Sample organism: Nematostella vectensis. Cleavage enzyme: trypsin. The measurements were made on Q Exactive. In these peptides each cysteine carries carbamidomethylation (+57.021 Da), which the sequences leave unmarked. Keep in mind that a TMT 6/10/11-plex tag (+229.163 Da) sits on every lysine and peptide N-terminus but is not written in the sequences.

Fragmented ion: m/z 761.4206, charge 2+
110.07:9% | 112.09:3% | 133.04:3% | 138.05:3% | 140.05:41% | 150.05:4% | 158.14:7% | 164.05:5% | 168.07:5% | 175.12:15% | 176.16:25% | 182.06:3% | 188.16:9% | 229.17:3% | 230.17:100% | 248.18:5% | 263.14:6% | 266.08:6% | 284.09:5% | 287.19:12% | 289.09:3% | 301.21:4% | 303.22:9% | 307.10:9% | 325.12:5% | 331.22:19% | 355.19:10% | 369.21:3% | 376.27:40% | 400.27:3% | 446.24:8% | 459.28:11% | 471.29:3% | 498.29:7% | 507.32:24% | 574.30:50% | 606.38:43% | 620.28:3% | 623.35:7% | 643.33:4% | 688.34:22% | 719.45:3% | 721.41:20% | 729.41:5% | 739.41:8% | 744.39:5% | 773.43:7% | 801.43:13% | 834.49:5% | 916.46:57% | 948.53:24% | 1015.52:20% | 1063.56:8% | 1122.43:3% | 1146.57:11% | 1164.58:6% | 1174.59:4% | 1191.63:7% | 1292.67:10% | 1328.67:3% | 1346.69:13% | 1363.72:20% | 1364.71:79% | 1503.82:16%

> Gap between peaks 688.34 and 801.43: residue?
The match is leucine or isoleucine (L/I): gap 113.09, residue mass 113.08.

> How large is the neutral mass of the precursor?
Mass (neutral) 1520.827 Da, computed as (m/z − 1.00728) × 2.

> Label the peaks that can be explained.
- 230.17: whole tag
- 303.22: a1
- 331.22: b1
- 376.27: y1
- 459.28: b2
- 507.32: y2
- 574.30: b3
- 606.38: y3
- 688.34: b4
- 721.41: y4
- 773.43: a5
- 801.43: b5
- 834.49: y5
- 916.46: b6
- 948.53: y6
- 1015.52: b7
- 1063.56: y7
- 1146.57: b8
- 1174.59: y8-17
- 1191.63: y8

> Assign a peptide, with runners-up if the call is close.
TQDNIDVMK
Reliability: high, 99%

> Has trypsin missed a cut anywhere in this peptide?
It has none.

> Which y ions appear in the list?
y1, y2, y3, y4, y5, y6, y7 and y8.

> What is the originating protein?
Deoxyribonuclease TATDN1 (NEMVEDRAFT_v1g81932, A7RI60), residues 192 to 200.

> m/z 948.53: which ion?
The peak at m/z 948.53 belongs to y6, i.e. the last 6 residues (NIDVMK), charge 1+.